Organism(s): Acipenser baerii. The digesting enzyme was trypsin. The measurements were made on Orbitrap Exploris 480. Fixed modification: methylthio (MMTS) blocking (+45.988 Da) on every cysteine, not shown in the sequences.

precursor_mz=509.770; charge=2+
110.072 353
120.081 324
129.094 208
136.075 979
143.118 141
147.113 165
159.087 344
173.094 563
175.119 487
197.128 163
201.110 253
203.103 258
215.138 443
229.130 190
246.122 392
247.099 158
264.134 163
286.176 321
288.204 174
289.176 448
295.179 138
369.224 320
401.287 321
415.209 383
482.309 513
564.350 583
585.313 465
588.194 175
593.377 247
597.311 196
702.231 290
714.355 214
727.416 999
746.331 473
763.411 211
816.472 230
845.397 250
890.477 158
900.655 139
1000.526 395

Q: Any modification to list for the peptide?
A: Nope.

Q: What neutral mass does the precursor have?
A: The neutral mass is 1017.525 Da, from (m/z − 1.00728) × 2.

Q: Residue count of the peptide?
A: The peptide has 7 residues.

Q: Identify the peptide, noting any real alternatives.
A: QYYYIIR (confidence 99%)

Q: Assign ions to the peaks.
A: immonium Y (136.075); y1 (175.119); a2 (264.134); y2 (288.204); y3 (401.287); y4 (564.350); y5 (727.416); y6 (890.477)
Likely also present: TAVCDIPPR/2 at m/z 509.24, with b2 (173.094); y3 (369.224); y4 (482.309); y6 (746.331); y7 (845.397)